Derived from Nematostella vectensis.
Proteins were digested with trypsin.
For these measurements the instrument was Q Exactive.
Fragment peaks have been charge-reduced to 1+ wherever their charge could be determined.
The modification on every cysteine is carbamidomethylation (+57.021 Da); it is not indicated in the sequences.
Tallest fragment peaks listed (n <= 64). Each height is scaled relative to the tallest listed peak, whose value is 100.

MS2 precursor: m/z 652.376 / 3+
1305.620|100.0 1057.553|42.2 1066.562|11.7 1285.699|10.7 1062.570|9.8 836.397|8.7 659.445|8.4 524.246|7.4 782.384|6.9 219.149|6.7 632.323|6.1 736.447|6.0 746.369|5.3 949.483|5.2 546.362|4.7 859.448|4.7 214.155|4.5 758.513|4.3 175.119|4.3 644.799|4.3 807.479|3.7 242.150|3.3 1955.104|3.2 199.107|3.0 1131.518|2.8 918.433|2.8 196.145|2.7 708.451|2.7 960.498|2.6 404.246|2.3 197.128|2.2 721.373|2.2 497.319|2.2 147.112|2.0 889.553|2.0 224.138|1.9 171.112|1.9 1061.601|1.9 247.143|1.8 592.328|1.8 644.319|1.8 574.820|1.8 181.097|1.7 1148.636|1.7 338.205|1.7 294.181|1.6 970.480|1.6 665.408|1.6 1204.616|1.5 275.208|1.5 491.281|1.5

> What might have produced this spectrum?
{"LNRLPAAASGDMVLATVKK": "firm, 99%"}

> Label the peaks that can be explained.
| m/z | ion |
|---|---|
| 147.112 | y1 |
| 275.208 | y2 |
| 404.246 | b8 2+ |
| 497.319 | b4 |
| 546.362 | y5 |
| 574.820 | y11 2+ |
| 659.445 | y6 |
| 665.408 | b6 |
| 708.451 | a7 |
| 736.447 | b7 |
| 758.513 | y7 |
| 807.479 | b8 |
| 889.553 | y8 |
| 1061.601 | y10 |
| 1066.562 | b11 |
| 1148.636 | y11 |
| 1955.104 | parent |

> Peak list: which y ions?
y1, y2, y5, y6, y7, y8, y10 and y11.

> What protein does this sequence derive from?
Large ribosomal subunit protein uL14 (NEMVEDRAFT_v1g94285, A7RUW3), residues 45 to 63.

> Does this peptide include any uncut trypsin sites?
Cleavage was missed after R3 and K18, for a total of 2.

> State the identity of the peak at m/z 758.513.
Ion: y7. m/z: 758.513. Corresponds to the last 7 residues (VLATVKK), charge 1+.